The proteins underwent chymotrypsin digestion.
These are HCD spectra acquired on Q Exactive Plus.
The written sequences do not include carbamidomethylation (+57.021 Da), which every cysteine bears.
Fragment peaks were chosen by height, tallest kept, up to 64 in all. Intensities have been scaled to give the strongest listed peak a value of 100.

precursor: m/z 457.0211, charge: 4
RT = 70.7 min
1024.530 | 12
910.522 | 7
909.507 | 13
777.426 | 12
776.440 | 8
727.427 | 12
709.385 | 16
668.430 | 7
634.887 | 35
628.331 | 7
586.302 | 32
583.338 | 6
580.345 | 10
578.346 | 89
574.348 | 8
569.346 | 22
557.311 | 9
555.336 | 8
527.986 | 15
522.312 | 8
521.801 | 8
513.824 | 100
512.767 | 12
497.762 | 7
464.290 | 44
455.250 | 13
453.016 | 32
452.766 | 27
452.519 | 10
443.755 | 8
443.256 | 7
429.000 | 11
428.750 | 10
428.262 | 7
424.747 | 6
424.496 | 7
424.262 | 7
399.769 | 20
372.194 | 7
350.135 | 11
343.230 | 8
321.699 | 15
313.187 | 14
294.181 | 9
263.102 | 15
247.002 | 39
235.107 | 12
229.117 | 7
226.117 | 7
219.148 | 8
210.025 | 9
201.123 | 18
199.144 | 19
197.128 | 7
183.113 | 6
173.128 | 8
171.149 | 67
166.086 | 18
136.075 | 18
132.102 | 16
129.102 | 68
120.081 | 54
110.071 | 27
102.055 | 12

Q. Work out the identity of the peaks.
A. 513.824 y9(2+) | 578.346 y10(2+) | 464.290 y8(2+) | 634.887 y11(2+) | 453.016 parent-NH3(4+) isotope | 452.766 parent-NH3(4+) | 569.346 y10-H2O(2+) | 399.769 y7(2+) | 132.102 y1 | 527.986 y14(3+) | 102.055 imm(E) | 727.427 y13(2+) | 452.519 parent-H2O(4+) | 555.336 y5-NH3 | 343.230 y6(2+) | 428.262 y15(4+) | 226.117 b2-H2O

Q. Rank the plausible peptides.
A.
#1 DKKGQLEVEIIRARGL [confident]